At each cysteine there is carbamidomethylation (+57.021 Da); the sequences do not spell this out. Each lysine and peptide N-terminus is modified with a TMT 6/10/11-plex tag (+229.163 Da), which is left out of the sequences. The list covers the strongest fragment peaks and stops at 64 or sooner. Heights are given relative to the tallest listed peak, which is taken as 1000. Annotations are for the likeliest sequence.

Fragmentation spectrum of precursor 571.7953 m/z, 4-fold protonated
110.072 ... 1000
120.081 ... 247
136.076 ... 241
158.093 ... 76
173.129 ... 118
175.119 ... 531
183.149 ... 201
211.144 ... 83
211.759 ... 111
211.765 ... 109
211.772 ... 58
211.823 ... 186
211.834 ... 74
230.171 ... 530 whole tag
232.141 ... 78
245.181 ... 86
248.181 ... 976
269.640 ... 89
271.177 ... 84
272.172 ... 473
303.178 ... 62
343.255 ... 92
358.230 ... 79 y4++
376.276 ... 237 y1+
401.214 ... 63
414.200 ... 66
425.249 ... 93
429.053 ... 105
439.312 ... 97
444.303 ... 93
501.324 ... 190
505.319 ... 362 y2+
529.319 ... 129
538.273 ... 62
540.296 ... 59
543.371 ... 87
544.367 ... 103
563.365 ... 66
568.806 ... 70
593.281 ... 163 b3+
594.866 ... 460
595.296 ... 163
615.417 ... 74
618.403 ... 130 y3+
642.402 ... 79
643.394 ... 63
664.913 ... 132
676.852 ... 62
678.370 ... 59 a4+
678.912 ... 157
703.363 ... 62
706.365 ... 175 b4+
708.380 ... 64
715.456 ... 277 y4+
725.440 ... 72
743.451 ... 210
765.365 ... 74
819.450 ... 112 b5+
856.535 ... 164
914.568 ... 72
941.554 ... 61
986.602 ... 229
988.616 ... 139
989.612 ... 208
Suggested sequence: SEM(ox)LLTM(ox)ADCGVPIEK
Certainty: 90%
PTMs: oxidation on M3 and oxidation on M7; Formula: C91[13C]8H168N20[15N]2O32S3; Theoretical neutral mass: 2283.1566 Da; Precursor mass error: -2.0 ppm; Backbone bonds with an ion: 7 of 15; Neutral mass: 2283.152 Da; Order taken from the database: S1-M3, T6-V12

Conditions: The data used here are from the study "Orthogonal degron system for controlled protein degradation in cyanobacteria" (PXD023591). organism=Synechococcus elongatus PCC 7942 = FACHB-805. Recorded for this sample: strain: PCC 7942; method: TMT labelling, nanoLC-MS/MS Q Exactive HF-X, HCD DDA; mixed conditions: uninduced, 2 h induced, 4 h induced degron system (3 replicates each). Peptides were produced with trypsin as the protease.